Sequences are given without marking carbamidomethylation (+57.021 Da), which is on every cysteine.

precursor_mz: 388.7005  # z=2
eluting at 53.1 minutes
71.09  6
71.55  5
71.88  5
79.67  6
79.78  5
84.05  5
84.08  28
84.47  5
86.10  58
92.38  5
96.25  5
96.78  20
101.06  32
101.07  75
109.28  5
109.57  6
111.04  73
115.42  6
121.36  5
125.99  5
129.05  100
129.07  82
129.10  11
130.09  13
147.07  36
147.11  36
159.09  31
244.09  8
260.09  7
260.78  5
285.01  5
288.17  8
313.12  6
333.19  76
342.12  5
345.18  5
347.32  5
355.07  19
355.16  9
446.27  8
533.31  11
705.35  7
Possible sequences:
1. AGDSLWK	99%
Formula: C35H53N9O11
Calculated monoisotopic mass: 775.3865 Da
Precursor mass error: -0.0 ppm
Bond coverage: 6 of 6
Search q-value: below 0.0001
Organism: Bacillus subtilis
Fragment ions:
71.09  6 "?"
71.55  5 "?"
71.88  5 "?"
79.67  6 "?"
79.78  5 "?"
84.05  5 "?"
84.08  28 "immonium K-NH3"
84.47  5 "?"
86.10  58 "immonium L/I"
92.38  5 "?"
96.25  5 "?"
96.78  20 "?"
101.06  32 "?"
101.07  75 "a2"
109.28  5 "?"
109.57  6 "?"
111.04  73 "?"
115.42  6 "?"
121.36  5 "?"
125.99  5 "?"
129.05  100 "?"
129.07  82 "b2"
129.10  11 "y1-H2O"
130.09  13 "y1-NH3"
147.07  36 "?"
147.11  36 "y1"
159.09  31 "immonium W"
244.09  8 "b3"
260.09  7 "internal GDS"
260.78  5 "?"
285.01  5 "?"
288.17  8 "?"
313.12  6 "b4-H2O"
333.19  76 "y2"
342.12  5 "?"
345.18  5 "?"
347.32  5 "?"
355.07  19 "?"
355.16  9 "?"
446.27  8 "y3"
533.31  11 "y4"
705.35  7 "y6"

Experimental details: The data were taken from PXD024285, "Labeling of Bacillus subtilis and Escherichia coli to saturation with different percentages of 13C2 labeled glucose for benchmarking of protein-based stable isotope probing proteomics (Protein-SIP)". The study's record names Escherichia coli and Bacillus subtilis subsp. subtilis 6051-HGW. Sample conditions: strain: ATCC 6051; material: cells; medium: Bacillus minimal medium with glucose; treatment: glucose-2-13C labeling; dose: 0% 13C2 glucose (natural abundance). The digest was prepared with trypsin. Acquisition details: instrument Q Exactive Plus, fragmentation HCD.